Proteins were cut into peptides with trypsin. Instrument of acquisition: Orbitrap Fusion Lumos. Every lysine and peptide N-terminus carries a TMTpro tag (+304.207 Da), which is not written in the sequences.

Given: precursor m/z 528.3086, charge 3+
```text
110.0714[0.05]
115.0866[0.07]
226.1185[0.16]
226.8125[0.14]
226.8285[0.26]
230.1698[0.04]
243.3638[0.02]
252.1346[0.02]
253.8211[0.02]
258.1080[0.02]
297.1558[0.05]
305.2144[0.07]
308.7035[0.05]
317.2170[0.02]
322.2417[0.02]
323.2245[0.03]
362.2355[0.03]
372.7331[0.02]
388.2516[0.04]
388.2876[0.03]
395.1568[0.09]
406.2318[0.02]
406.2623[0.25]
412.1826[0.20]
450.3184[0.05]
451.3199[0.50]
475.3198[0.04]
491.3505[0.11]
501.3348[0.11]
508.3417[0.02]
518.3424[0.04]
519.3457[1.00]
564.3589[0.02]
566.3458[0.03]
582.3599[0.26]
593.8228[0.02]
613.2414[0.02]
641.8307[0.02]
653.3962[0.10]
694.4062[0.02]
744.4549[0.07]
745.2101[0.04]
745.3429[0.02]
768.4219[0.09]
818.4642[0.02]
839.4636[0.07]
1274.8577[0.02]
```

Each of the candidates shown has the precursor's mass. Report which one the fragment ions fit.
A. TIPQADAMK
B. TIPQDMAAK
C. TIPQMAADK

Candidate A.

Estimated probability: 0.99
Fragment annotation: 451.3199 -> y1; 582.3599 -> y2; 653.3962 -> y3; 768.4219 -> y4; 839.4636 -> y5; 406.2623 -> b1; 519.3457 -> b2; 744.4549 -> b4; 501.3348 -> b2-18; 491.3505 -> a2; 226.1185 -> int(PQ); 258.1080 -> int(ADA); 297.1558 -> int(PQA); 412.1826 -> int(PQAD); 305.2144 -> tag ion